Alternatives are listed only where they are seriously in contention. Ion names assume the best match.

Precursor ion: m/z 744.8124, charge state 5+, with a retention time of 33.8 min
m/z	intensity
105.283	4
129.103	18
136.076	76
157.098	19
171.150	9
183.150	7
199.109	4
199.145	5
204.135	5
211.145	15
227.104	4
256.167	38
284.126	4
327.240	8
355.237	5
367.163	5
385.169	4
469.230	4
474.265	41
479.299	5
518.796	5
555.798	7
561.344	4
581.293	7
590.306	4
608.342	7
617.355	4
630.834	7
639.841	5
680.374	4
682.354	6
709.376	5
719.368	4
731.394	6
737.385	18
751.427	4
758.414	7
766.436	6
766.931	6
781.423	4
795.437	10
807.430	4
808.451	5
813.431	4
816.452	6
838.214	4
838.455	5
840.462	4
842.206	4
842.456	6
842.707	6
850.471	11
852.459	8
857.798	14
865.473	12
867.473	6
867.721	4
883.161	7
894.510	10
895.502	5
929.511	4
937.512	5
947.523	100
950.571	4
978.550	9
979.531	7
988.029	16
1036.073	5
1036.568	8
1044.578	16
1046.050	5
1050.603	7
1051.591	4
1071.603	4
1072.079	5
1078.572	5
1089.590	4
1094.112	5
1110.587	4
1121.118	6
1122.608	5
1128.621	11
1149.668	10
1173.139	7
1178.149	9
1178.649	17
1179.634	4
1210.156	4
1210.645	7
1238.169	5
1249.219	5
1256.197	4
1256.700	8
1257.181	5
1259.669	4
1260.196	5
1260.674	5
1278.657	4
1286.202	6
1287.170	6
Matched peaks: y2 +GK at 204.135; y4 +FK at 479.299; y5 +E at 608.342; y6 +E at 737.385; y7 +I at 850.471; y8 +P at 947.523; y8++ at 474.265; y9 +Y at 1110.587; y9++ at 555.798; y18++ at 988.029; y19++ +L at 1044.578; y20++ +V at 1094.112; y22++ +GT at 1173.139; y24+++ +PE at 857.798; y31+++ at 1122.608; b2 +VG at 157.098; b3 +V at 256.167; b4 +V at 355.237; b10++ at 518.796; b11 +L at 1149.668; y8-H2O at 929.511; b15-H2O++ at 758.414; a2 at 129.103; a4 at 327.240; int VV-CO at 171.150; int LP-CO at 183.150; int PE-CO at 199.109; int VV at 199.145; int LP at 211.145; int PE at 227.104; int PEG at 284.126; int PIEE at 469.230; immonium Y at 136.076
Best candidate: VGVVTTTLHQLPEGTVLGVRGPLGNNYPIEEFKGK
Assignment confidence: 0.90
Precursor mass error: +5.6 ppm | Explained intensity: 57% | Cleavages seen: 16 of 34 | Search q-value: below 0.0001 | Source protein: NAD(P)H-flavin reductase (SAMN02745219_00969, A0A1M6DM10) | Residues: 79-113 | Precursor neutral mass: 3719.026 Da

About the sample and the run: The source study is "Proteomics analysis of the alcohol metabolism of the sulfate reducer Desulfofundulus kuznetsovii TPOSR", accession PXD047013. The sample comes from Desulfofundulus sp. TPOSR. Digestion enzyme: trypsin. Fragmentation was carried out by HCD, with Orbitrap Exploris 480 as the instrument.